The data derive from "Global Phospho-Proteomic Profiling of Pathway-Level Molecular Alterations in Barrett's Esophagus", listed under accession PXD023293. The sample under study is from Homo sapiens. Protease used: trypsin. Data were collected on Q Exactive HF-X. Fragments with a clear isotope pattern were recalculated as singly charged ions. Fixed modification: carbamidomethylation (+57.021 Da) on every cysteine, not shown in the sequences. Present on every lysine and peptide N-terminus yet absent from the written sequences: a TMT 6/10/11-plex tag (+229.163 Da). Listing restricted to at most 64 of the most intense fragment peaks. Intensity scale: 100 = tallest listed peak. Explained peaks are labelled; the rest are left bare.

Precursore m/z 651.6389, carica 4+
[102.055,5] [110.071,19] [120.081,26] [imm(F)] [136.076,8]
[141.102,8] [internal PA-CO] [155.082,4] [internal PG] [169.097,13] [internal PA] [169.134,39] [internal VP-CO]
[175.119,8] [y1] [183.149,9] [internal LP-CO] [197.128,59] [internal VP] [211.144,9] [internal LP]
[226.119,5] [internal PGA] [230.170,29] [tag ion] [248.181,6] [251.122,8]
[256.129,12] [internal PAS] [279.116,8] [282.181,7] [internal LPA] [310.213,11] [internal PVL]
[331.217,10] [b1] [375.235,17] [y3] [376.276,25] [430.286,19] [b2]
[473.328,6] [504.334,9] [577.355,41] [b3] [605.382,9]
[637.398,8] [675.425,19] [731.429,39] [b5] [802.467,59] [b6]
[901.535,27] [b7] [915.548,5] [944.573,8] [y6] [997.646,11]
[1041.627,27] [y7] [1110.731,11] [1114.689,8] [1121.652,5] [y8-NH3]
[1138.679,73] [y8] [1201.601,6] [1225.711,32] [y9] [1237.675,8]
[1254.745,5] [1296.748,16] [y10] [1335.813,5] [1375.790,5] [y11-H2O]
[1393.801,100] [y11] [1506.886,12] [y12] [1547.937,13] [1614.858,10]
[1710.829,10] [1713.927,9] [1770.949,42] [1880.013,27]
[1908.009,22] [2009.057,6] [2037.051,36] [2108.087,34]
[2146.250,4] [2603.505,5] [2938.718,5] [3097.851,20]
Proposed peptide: TVFPGAVPVLPASPPPKDSLR, secure
Cleavages seen: 15 of 20; Source protein: Epidermal growth factor receptor substrate 15-like 1 (EPS15L1, Q9UBC2); Location: 217-237; Neutral mass: 2602.526 Da; Stretches of unproven order: P4-G5, P8-V9, P16-D18, S19-L20